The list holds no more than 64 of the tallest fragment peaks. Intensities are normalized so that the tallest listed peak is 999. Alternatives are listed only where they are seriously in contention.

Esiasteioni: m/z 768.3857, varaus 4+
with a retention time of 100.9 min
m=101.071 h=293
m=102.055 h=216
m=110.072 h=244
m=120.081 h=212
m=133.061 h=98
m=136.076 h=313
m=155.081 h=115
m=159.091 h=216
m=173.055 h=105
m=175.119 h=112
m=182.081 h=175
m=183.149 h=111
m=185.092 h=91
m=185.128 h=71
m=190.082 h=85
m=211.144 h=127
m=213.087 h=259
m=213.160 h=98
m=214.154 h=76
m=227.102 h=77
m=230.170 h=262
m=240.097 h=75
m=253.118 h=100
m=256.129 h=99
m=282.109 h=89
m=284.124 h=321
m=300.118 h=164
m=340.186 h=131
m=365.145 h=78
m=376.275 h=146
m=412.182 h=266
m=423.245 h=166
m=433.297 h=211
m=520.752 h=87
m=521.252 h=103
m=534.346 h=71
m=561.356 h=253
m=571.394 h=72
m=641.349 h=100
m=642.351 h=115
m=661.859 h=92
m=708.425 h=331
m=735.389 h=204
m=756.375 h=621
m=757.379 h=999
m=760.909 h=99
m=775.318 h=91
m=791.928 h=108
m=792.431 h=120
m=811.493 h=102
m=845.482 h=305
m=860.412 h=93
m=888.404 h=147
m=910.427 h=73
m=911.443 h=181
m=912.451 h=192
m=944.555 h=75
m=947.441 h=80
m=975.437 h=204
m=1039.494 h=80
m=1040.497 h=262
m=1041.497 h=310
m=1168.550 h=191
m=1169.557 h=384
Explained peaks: y1 +K(+229.16) at 376.275, y2 +G at 433.297, y3 +Q at 561.356, y4 +F at 708.425, y5 +H at 845.482, y5++ at 423.245, y6 +V at 944.555, y9++ +NTY at 661.859, y10++ +F at 735.389, y11++ +L at 791.928, b7 at 775.318, b8 +I at 888.404, b9 +S at 975.437, a8 at 860.412, a9 at 947.441, internal SPD-H2O at 282.109, internal SPD at 300.118, Q immonium at 101.071, H immonium at 110.072, F immonium at 120.081, Y immonium at 136.076, cleaved tag at 230.170, y11++ isotope at 792.431
Proposed peptide: MDRPMSGISPDSTLLFNTYVHFQGK(+229.16)
Chance of being right: 99%
Other candidates: none in contention
Modified residues: a TMT 6/10/11-plex tag on K25 | Elemental formula: C134[13C]4H213N34[15N]O40S2 | Precursor mass error: -3.8 ppm | Explained intensity: 37% | Cleavages seen: 12 of 24 | Observed mass: 3069.514 Da | Order not shown by the fragments: M1-G7, P10-L14, N17-Y19

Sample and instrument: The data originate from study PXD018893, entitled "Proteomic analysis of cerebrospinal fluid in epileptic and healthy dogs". The sample is from Canis lupus familiaris. Conditions of this sample: material: cerebrospinal fluid. The protease here was trypsin. Measurements were performed with Q Exactive Plus as the instrument.